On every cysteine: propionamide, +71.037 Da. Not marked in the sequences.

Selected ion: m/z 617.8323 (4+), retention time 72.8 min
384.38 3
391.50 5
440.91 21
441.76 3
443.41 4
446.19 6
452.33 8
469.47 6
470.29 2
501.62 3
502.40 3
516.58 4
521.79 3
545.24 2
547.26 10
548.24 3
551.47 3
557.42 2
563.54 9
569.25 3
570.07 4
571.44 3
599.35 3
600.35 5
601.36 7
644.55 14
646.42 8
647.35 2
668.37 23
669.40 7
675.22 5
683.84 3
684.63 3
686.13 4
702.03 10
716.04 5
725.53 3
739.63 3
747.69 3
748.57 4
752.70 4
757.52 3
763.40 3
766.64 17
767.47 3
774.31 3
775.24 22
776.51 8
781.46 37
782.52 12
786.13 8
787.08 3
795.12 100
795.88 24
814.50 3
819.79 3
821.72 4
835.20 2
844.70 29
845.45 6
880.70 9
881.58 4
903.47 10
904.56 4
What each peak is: 795.12 [y15(2+)] | 781.46 [b8] | 844.70 [y16(2+)] | 668.37 [b7] | 440.91 [b9(2+)] | 766.64 [y14(2+)] | 644.55 [y12(2+)] | 782.52 [b8+i] | 702.03 [y13(2+)] | 547.26 [y5] | 903.47 [y8] | 646.42 [y6] | 452.33 [y8(2+)] | 669.40 [b7+i] | 446.19 [y4] | 904.56 [y8+i] | 548.24 [y5+i] | 763.40 [b8-H2O] | 647.35 [y6+i]
Best hit: VLVADGLLVGEDPTSVQEVTDLAK
ID confidence: very high, 99%
Modifications: none | Calculated mass: 2467.3058 Da | Bonds covered: 10 of 23 | Observed mass: 2467.300 Da

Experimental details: Differential ultracentrifugation (10 000 S and 100 S), protein extraction, SDS-PAGE with 10 slices per lane, in-gel trypsin digestion, C18 ZipTip cleanup, Easy-nLC II nano-HPLC with LTQ Orbitrap Velos MS/MS. Sample details: run type: fraction series; organism: Methanosaeta and Candidatus Velamenicoccus archaeovorus (enrichment culture); material: cells; medium: methanogenic medium with limonene as carbon source; fraction: gel slice 10. Protein digestion was performed with trypsin. Mass spectrometer LTQ Orbitrap Velos, fragmentation CID. MS2 resolution: low (0.5 m/z tolerance).